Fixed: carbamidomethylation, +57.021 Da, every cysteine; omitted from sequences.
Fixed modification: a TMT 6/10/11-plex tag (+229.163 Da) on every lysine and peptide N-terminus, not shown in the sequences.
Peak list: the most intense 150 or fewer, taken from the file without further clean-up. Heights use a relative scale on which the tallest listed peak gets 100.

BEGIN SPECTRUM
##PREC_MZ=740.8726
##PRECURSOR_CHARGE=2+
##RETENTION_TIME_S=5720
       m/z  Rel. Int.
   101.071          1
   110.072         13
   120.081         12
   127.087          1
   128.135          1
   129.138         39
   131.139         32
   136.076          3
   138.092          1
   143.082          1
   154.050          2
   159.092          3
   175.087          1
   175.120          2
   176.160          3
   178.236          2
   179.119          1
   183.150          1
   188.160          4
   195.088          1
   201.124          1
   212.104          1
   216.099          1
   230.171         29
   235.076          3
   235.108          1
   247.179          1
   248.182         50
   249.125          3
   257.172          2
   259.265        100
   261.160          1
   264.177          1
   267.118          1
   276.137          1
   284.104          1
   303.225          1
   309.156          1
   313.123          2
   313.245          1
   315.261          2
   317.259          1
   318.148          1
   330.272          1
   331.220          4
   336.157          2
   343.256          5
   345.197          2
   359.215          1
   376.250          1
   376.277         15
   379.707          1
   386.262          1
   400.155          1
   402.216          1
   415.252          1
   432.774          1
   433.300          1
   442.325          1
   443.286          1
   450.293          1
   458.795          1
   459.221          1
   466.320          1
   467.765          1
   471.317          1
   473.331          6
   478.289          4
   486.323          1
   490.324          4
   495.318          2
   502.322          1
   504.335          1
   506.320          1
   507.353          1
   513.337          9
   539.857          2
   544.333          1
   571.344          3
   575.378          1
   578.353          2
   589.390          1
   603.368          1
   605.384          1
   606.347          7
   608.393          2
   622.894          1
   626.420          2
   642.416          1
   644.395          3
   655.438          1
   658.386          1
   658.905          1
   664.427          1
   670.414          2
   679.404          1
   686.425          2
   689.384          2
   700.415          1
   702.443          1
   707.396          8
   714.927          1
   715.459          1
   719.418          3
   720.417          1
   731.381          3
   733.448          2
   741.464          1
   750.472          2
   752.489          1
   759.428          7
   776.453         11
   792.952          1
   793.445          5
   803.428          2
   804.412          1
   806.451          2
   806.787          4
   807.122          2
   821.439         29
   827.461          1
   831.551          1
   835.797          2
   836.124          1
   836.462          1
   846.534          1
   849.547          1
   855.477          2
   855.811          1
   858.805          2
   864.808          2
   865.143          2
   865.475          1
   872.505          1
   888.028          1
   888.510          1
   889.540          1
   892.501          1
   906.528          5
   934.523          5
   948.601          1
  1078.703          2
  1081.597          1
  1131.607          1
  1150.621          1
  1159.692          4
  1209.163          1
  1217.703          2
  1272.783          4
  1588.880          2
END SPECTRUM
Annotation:
313.123 → y2
400.155 → y3
331.220 → b1
478.289 → b2
606.347 → b3
707.396 → b4
821.439 → b5
934.523 → b6
1081.597 → b7
249.125 → y2-CH4SO
336.157 → y3-CH4SO
689.384 → b4-H2O
803.428 → b5-H2O
804.412 → b5-NH3
1150.621 → b8-H2O
303.225 → a1
450.293 → a2
578.353 → a3
679.404 → a4
793.445 → a5
906.528 → a6
101.071 → imm(Q)
120.081 → imm(F)
230.171 → tag ion
128.135 → tag reporter
129.138 → tag reporter
131.139 → tag reporter
Top candidate: TFQTNIFSM[Oxidation]F, almost certain
Modified residues: oxidation on M9
Precursor error: +2.4 ppm
Matched intensity: 35%
Backbone bonds with an ion: 8 of 9
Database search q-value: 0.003
Measured neutral mass: 1479.731 Da

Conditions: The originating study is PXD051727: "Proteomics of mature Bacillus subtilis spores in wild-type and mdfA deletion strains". Origin (species): Bacillus subtilis PY79. Sample details: strain: PY79; material: mature spores; extract: high pH reversed-phase peptide fraction; fraction: 8. Enzyme: trypsin. The instrument used was Orbitrap Fusion.